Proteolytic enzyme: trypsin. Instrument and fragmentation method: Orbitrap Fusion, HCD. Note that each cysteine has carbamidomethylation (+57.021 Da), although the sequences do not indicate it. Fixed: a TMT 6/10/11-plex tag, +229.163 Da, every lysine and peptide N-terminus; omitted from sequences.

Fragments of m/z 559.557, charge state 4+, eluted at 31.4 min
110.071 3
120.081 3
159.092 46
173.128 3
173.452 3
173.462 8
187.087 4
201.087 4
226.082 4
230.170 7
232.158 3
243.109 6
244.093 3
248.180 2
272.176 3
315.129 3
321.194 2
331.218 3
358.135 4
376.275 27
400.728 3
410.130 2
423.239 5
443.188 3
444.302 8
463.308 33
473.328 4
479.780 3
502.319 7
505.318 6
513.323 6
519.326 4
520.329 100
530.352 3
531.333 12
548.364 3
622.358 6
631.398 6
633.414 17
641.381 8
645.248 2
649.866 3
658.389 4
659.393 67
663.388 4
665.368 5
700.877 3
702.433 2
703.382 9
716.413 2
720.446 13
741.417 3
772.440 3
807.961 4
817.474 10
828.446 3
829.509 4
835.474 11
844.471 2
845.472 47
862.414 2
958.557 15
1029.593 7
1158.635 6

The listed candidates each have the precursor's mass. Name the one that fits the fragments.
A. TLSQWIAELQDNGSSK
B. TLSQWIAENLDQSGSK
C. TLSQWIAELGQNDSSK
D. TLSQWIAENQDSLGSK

Option: D; peptide: TLSQWIAENQDSLGSK.

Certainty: 99%
Fragment matches: 159.092 = immonium W, 201.087 = int. AE, 226.082 = int. EN-18, 230.170 = intact tag, 232.158 = y2^2, 243.109 = int. NQ, 244.093 = int. EN, 315.129 = int. AEN, 331.218 = b1, 358.135 = int. NQD, 376.275 = y1, 443.188 = int. AENQ, 444.302 = b2, 463.308 = y2, 502.319 = y3-18, 513.323 = b3-18, 520.329 = y3, 531.333 = b3, 631.398 = a4, 633.414 = y4, 641.381 = b4-18, 659.393 = b4, 702.433 = y5-18, 720.446 = y5, 817.474 = a5, 828.446 = b5-17, 835.474 = y6, 845.472 = b5, 958.557 = b6, 1029.593 = b7, 1158.635 = b8